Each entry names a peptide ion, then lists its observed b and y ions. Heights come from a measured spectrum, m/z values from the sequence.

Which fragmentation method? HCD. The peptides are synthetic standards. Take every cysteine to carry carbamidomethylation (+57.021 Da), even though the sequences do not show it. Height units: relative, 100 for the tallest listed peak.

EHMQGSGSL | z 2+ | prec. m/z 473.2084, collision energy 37
110.071 20 Imm-H
132.102 100 y1
219.134 40 y2
267.109 99 b2
398.149 65 b3
526.208 11 b4
583.229 11 b5
670.261 5 b6
727.283 9 b7
814.315 4 b8

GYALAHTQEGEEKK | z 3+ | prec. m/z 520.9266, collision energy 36
147.113 37 y1
221.092 93 b2
275.208 44 y2
292.129 33 b3
404.250 19 y3
533.293 5 y4
543.265 67 y9^2
578.783 49 y10^2
590.314 28 y5
635.325 37 y11^2
670.844 100 y12^2
719.357 23 y6
752.376 5 y13^2
847.416 21 y7
948.463 88 y8
1085.522 19 y9
1156.559 14 y10

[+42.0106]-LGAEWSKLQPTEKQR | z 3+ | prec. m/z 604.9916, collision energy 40
175.119 16 y1
213.123 59 b2
284.160 14 b3
303.178 5 y2
379.711 9 y6^2
413.203 7 b4
431.272 17 y3
560.315 11 y4
564.330 5 y9^2
607.846 8 y10^2
627.330 3 b11^2
661.363 12 y5
700.886 4 y11^2
758.416 100 y6
765.407 3 y12^2
829.436 3 y14^2
886.474 23 y7
999.558 33 y8
1127.653 8 y9
1214.685 13 y10

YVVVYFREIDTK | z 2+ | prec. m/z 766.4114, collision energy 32
147.113 25 y1
248.160 76 y2
263.139 100 b2
362.207 39 b3
363.187 5 y3
461.276 4 b4
635.346 32 y10^2
684.880 6 y11^2
908.484 20 y7
1071.547 46 y8
1170.615 61 y9
1269.684 57 y10
1284.662 67 b10
1368.752 7 y11